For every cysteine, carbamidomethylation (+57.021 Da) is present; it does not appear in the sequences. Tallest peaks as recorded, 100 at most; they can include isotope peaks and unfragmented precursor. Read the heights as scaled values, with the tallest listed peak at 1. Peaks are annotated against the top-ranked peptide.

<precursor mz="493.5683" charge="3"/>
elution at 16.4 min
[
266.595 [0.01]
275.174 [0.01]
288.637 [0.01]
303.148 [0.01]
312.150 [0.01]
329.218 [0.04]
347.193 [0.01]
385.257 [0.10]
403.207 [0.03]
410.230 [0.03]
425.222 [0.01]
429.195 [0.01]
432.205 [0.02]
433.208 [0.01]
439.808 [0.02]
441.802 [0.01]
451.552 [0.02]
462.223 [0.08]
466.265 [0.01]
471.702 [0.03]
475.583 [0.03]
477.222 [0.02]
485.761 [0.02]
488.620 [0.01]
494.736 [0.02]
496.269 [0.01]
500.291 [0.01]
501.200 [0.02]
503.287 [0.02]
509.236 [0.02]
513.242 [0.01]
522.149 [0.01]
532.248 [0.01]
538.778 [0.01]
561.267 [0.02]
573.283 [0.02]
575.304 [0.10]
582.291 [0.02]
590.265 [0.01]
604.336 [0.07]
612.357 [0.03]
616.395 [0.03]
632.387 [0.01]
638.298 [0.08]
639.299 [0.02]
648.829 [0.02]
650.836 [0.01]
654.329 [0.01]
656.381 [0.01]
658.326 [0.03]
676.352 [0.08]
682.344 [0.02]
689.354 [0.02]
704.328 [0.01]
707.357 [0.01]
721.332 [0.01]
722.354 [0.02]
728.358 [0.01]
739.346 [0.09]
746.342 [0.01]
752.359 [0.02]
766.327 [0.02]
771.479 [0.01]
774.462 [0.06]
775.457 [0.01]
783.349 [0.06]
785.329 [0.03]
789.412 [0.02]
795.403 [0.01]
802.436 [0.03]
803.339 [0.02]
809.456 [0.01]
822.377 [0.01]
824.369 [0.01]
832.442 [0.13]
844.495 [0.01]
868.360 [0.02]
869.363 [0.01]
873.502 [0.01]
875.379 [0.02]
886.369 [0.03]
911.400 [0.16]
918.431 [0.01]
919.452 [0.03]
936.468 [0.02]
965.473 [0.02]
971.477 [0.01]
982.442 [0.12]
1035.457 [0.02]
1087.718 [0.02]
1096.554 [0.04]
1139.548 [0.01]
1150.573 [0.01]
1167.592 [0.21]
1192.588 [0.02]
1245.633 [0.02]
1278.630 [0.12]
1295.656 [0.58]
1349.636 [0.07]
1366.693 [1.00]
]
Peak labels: 347.193 -> y3; 462.223 -> y4; 575.304 -> y5; 676.352 -> y6; 1035.457 -> y9; 582.291 -> y10²⁺; 1349.636 -> y11; 803.339 -> b6; 509.236 -> b8²⁺; 573.283 -> y10-H2O²⁺; 638.298 -> b5-H2O; 739.346 -> b6-CH4SO; 785.329 -> b6-H2O; 886.369 -> b7-H2O; 639.299 -> b5-H2O M+1
Shortlist:
#1 EWKPDM[Oxidation]TLDEAK (confidence 90%)
Modifications: oxidation on M6 | Theoretical neutral mass: 1477.6759 Da | Error: +4.8 ppm | Share of listed intensity explained: 15% | Backbone bonds with an ion: 7 of 11 | Observed mass: 1477.683 Da | Order not fixed by the main ion series: P4-M6, E10-K12
Probable co-eluting peptide: IAQANYYRDPLR (3+, m/z 493.93): 385.257 -> y3; 656.381 -> y5; 1096.554 -> y8; 1167.592 -> y9; 1295.656 -> y10; 1366.693 -> y11

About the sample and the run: organism=Phytophthora nicotianae. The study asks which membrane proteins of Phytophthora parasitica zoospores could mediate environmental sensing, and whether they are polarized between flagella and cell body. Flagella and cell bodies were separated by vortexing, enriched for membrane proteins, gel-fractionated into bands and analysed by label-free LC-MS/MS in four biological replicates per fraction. Conditions of this sample: material: zoospore flagella membrane fraction; time: zoospore stage; medium: V8 liquid medium, then 2% water agar for 7 days, zoospores released in water; extract: membrane-enriched (Mem-PER), SDS-PAGE gel band in-gel tryptic digest. Proteolytic enzyme: trypsin. The instrument in this experiment was timsTOF Pro.